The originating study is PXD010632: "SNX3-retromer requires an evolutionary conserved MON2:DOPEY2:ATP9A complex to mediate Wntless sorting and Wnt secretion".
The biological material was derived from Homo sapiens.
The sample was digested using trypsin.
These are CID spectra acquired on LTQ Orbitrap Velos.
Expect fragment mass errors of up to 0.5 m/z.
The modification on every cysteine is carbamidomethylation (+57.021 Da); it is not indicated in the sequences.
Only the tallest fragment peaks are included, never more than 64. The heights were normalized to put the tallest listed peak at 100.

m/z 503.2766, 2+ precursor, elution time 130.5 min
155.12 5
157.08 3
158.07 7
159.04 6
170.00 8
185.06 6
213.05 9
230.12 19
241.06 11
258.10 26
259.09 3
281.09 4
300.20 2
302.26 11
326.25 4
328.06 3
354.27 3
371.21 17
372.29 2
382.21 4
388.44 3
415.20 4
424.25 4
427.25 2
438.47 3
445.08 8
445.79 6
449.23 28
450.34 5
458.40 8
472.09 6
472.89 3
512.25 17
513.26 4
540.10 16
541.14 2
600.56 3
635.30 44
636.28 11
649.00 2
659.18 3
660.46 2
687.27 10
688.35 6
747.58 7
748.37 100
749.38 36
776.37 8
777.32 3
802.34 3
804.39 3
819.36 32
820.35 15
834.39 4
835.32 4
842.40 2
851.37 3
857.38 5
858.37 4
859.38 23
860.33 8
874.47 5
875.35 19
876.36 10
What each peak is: 155.12 y1; 230.12 a2; 241.06 b2-NH3; 258.10 b2; 302.26 y2; 371.21 b3; 372.29 b3 13C; 449.23 y3; 450.34 y3 13C; 635.30 y4; 636.28 y4 13C; 748.37 y5; 749.38 y5 13C; 819.36 y6; 820.35 y6 13C; 851.37 b6
Possible identities:
  WALWFFK[+8.0142] (0.99)
Mods: a heavy SILAC label on K7
Theoretical neutral mass: 1004.5364 Da
Precursor error: +2.3 ppm
Bond coverage: 6 of 6
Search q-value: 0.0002
Measured neutral mass: 1004.539 Da
Stretches of unproven order: none